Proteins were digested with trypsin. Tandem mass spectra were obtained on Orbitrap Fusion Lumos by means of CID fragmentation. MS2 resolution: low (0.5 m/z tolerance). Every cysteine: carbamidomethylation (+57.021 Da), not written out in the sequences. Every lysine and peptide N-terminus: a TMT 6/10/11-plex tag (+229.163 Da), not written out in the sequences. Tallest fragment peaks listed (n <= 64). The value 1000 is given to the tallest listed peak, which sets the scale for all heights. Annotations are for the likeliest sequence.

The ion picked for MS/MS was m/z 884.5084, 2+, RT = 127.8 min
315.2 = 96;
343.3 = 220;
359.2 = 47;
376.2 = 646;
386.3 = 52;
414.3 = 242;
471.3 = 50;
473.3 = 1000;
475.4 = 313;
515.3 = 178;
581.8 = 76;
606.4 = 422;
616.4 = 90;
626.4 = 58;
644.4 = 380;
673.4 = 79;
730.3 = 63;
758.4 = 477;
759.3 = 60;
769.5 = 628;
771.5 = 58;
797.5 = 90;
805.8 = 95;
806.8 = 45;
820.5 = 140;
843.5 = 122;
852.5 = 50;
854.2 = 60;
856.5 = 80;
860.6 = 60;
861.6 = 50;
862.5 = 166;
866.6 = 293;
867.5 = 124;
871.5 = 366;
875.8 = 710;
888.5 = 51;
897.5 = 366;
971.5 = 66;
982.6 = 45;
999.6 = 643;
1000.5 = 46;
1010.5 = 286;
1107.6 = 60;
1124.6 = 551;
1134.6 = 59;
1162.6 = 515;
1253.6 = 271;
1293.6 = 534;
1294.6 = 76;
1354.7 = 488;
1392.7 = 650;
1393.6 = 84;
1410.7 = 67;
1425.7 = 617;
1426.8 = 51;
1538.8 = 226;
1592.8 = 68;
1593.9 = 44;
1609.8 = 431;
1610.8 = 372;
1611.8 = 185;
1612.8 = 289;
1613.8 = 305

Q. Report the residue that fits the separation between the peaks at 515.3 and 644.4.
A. The spacing comes out at 129.1. That corresponds to glutamate (E), residue mass 129.0.

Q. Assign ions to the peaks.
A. 376.2 (y1+), 475.4 (y2+), 606.4 (y3+), 769.5 (y4+), 897.5 (y5+), 1010.5 (y6+), 1124.6 (y7+), 1253.6 (y8+), 1354.7 (y9+), 1425.7 (y10+), 343.3 (b1+), 414.3 (b2+), 515.3 (b3+), 644.4 (b4+), 758.4 (b5+), 871.5 (b6+), 999.6 (b7+), 1162.6 (b8+), 1293.6 (b9+), 1392.7 (b10+), 359.2 (y1-NH3+), 1107.6 (y7-NH3+), 626.4 (b4-H2O+), 982.6 (b7-NH3+), 315.2 (a1+), 386.3 (a2+), 616.4 (a4+), 730.3 (a5+), 843.5 (a6+), 971.5 (a7+), 1134.6 (a8+), 875.8 (prec-H2O++), 759.3 (b5+ iso1), 1000.5 (b7+ iso1), 1294.6 (b9+ iso1), 1393.6 (b10+ iso1), 1426.8 (y10+ iso1)

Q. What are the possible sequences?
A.
#1 LATENLQYMVK - near certain

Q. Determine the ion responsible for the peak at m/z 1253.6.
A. m/z 1253.6 corresponds to y8+, i.e. the last 8 residues (ENLQYMVK), charge 1+.

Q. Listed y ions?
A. y1, y2, y3, y4, y5, y6, y7, y8, y9 and y10.

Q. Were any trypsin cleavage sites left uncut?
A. No missed cleavages.